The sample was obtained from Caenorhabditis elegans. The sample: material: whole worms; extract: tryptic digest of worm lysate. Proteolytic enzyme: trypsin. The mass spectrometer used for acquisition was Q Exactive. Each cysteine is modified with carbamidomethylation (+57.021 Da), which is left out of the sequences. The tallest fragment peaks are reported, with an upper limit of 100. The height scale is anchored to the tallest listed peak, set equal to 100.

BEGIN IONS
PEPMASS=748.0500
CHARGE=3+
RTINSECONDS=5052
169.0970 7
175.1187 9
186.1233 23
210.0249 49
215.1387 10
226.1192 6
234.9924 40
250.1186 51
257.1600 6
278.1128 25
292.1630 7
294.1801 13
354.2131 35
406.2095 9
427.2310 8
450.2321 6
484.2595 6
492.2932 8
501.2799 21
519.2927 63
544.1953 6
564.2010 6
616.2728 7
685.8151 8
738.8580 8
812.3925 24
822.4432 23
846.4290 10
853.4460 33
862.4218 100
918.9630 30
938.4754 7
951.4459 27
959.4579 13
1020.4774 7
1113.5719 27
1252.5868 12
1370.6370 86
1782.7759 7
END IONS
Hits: {"NYKIPAGKPANEFAFNGEFK": "high, 90%"}
Monoisotopic mass: 2241.1219 Da | Error: +2.8 ppm | Intensity explained: 63% | Bonds covered: 7 of 19 | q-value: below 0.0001 | Source protein: Inorganic pyrophosphatase 1 (pyp-1, Q18680) | Residues: 335-354 | Taxon: Caenorhabditis elegans | Order not fixed by the main ion series: N1-Y2, P5-K8, P9-E12, A14-E18, F19-K20
Fragment annotation: 294.18 (y2) | 812.39 (y7) | 959.46 (y8) | 1370.64 (y12) | 685.82 (y12++) | 862.42 (y16++) | 918.96 (y17++) | 278.11 (b2) | 406.21 (b3) | 519.29 (b4) | 501.28 (b4-H2O) | 250.12 (a2) | 169.10 (int(PA)) | 186.12 (int(GK)) | 226.12 (int(PAG)) | 257.16 (int(AGK)) | 292.16 (int(YK)) | 354.21 (int(PAGK))